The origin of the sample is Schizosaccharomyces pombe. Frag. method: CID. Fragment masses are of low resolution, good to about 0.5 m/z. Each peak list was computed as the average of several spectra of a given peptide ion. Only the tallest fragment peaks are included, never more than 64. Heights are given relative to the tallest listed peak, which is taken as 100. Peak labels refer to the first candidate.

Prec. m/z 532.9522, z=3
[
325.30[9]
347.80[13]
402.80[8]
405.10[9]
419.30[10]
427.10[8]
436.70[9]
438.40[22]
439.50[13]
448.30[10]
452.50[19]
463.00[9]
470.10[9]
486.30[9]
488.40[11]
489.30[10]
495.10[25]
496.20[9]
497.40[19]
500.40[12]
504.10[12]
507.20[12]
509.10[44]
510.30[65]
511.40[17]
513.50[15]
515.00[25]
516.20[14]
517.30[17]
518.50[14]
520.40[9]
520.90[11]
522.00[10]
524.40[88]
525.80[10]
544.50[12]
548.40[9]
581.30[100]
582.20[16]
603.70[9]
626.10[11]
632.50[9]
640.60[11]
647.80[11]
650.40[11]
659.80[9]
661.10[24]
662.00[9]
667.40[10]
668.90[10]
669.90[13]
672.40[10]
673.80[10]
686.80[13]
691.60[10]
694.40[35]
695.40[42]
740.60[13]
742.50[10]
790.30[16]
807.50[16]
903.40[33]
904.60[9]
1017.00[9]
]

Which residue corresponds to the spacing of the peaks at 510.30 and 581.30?
The interval measures 71.00 and matches alanine (A), residue mass 71.04.

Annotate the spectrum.
ion	m/z
y4	510.30
y5	581.30
y6	694.40
y6^2+	347.80
y7	807.50
y11^2+	661.10
y12^2+	742.50
b7	903.40
b7^2+	452.50
b8^2+	509.10
b9^2+	544.50
y4 13C	511.40
y5 13C	582.20
b7 13C	904.60

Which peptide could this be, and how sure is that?
  LYNHVYLLAFESK (confident, 99%)